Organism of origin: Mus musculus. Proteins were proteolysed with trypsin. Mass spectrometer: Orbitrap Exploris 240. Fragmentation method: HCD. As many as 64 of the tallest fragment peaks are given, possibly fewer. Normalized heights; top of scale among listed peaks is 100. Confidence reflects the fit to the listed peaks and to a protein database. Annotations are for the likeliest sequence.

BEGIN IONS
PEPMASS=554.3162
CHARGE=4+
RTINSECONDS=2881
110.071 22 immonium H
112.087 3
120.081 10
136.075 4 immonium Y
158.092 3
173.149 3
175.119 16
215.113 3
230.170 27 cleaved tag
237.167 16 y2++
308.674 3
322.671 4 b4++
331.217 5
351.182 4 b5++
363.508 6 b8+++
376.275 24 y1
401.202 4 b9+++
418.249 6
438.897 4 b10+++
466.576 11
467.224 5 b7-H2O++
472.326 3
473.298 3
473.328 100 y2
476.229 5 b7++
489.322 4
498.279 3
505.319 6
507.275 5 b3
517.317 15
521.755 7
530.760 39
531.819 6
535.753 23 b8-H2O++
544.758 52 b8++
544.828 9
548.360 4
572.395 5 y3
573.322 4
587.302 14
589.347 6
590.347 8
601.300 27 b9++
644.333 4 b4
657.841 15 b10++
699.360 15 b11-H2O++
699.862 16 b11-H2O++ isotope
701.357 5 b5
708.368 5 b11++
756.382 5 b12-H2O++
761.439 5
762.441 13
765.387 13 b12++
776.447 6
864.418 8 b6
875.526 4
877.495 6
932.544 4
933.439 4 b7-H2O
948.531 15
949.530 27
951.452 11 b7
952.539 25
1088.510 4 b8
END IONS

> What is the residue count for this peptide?
Residue count: 16.

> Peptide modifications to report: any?
Yes. Present: a TMT 6/10/11-plex tag on the N-terminus and a TMT 6/10/11-plex tag on K16.

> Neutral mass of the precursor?
Evaluating 4 × (m/z − 1.00728) gives 2213.236 Da.

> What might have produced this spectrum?
[+229.1629]-YGGHGYSHILTNIVPK[+229.1629] (confident, 99%)

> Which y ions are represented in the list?
y1, y2 and y3.

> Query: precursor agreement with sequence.
The m/z should be 554.3163 in theory, so the error is -0.3 ppm.

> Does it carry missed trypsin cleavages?
Missed sites: 0.

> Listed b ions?
b3, b4, b5, b6, b7, b8, b9, b10, b11 and b12.